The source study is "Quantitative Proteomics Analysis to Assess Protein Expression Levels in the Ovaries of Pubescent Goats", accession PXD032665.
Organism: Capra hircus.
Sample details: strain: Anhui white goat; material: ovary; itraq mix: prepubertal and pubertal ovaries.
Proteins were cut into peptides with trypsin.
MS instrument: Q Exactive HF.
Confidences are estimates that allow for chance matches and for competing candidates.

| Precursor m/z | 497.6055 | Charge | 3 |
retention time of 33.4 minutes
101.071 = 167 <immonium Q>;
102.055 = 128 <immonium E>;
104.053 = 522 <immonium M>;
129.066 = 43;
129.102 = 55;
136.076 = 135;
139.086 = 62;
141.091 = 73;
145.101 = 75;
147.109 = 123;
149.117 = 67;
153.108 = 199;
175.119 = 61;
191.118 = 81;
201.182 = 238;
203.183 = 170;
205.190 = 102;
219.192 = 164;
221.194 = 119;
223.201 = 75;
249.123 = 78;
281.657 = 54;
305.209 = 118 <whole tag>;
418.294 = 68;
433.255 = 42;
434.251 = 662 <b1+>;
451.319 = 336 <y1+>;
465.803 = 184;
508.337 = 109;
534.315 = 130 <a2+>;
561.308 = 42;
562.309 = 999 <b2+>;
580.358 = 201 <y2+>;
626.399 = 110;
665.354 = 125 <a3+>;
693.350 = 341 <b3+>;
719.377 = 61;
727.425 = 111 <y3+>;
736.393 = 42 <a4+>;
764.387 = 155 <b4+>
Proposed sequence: [+304.2054]-EQMAFEK[+304.2054]
Est. probability: 99%
Chemical formula: C52[13C]14H107N15[15N]2O19S; Share of listed intensity explained: 61%